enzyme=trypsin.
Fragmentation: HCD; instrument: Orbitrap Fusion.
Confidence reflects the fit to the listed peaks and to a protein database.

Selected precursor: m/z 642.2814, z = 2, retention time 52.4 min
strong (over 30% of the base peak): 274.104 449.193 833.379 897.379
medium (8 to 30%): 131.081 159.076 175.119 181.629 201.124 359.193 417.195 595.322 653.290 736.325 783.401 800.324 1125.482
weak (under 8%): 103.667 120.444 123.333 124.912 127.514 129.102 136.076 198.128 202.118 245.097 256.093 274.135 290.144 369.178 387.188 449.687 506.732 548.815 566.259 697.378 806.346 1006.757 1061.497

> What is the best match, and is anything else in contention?
SADLPM[Oxidation]SFEDR (0.99)

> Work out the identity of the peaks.
| m/z | ion |
|---|---|
| 274.10 | b3 |
| 833.38 | y7-64 |
| 897.38 | y7 |
| 449.19 | y7^2+ |
| 159.08 | b2 |
| 653.29 | y5 |
| 131.08 | a2 |
| 175.12 | y1 |
| 417.20 | y7-64^2+ |
| 800.32 | y6 |
| 359.19 | a4 |
| 736.33 | y6-64 |
| 1125.48 | y9 |
| 387.19 | b4 |
| 369.18 | b4-18 |
| 256.09 | b3-18 |
| 1061.50 | y9-64 |
| 290.14 | y2 |
| 566.26 | y4 |
| 245.10 | int. PM[Oxidation] |

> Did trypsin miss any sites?
None present.

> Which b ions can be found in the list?
b2, b3 and b4.

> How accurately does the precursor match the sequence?
Theoretical m/z = 642.2823, thus error = -1.3 ppm.

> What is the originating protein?
Magnesium-chelatase subunit ChlD, chloroplastic (CHLD, Q9SJE1), residues 285 to 295; it is shared, with other genes numbering 2.